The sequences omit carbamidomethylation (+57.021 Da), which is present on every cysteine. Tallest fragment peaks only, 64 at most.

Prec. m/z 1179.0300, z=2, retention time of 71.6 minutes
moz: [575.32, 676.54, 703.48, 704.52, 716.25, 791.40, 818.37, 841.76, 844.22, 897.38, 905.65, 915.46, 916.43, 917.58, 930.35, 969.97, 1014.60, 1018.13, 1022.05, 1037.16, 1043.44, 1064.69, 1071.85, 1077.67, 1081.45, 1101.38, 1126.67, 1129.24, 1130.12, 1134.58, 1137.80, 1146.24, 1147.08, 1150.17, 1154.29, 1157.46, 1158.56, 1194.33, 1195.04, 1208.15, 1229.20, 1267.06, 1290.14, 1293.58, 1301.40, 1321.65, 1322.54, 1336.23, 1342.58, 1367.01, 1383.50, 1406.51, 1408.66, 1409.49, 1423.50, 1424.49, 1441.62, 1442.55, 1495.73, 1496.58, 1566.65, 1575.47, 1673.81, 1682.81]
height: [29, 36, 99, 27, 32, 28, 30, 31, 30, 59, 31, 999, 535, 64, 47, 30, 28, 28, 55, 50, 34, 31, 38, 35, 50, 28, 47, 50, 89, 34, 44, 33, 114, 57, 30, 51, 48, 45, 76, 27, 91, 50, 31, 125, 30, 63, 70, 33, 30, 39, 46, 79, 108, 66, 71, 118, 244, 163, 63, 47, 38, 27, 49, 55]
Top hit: GLTFQQN(+0.98)ASSM(+15.99)CVPDQDTAIR via the M+1 peak (prob. 40%); alternatively GLTFQ(+0.98)QNASSM(+15.99)CVPDQDTAIR via the M+1 peak (prob. 30%); alternatively GLTFQ(+0.98)QN(+0.98)ASSM(+15.99)CVPDQDTAIR (prob. 10%); alternatively GLTFQQ(+0.98)N(+0.98)ASSM(+15.99)CVPDQDTAIR (prob. 5%)
Neutral mass: 2356.045 Da (M+1 peak)
Peak identities (top candidate): 915.46 y8, 916.43 y8 iso1, 1441.62 b13, 1442.55 b13 iso1, 1424.49 b13-17, 1408.66 y12, 703.48 y6, 1409.49 y12 iso1, 1321.65 y11, 1495.73 y13, 1150.17 y20(2+), 1496.58 y13 iso1, 1566.65 y14, 818.37 y7, 1342.58 b12, 575.32 y5, 1014.60 y9, 704.52 y6 iso1

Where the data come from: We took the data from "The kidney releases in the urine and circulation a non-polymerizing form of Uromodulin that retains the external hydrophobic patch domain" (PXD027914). The biological material was derived from Homo sapiens. Sample conditions: method: Orbitrap Fusion Lumos, trypsin digest, CID. For digestion, trypsin was used. Fragmented by CID. MS2 resolution: low (0.5 m/z tolerance).